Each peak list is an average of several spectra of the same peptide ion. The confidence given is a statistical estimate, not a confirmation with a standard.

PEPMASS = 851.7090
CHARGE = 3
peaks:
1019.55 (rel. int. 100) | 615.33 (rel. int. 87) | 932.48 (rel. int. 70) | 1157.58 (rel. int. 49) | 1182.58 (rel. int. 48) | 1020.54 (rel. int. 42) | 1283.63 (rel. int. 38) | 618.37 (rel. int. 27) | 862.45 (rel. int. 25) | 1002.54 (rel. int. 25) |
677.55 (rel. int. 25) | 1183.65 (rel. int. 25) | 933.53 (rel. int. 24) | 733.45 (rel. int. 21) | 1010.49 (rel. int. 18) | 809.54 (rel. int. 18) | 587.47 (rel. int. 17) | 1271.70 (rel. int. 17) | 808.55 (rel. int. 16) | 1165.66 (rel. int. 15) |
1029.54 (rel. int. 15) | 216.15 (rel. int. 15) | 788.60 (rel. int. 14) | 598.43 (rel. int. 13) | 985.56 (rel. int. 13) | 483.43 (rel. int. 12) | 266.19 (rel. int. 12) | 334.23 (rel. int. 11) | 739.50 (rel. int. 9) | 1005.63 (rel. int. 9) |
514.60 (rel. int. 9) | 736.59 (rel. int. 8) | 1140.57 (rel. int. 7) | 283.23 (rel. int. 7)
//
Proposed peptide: FSDHQPTSQELTYSAENNADNGK (prob. 90%)
Modifications: none
Elemental formula: C106H157N31O43
Bonds covered: 7 of 22
Stretches of unproven order: F1-Q5, P6-E10, A15-N17, N18-K23
Marked peaks:
ion	m/z
b5	615.33
y6	618.37
b12-H2O++	677.55
y9	932.48
y9 isotope	933.53
y10-NH3	1002.54
b9-H2O	1010.49
y10	1019.55
y10 isotope	1020.54
b10-NH3	1140.57
b10	1157.58
y11	1182.58
y11 isotope	1183.65
y12	1283.63

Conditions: This one is from Zea mays. Spectra were acquired by HCD fragmentation. Fragments were measured at unit resolution, so match them within 0.5 m/z.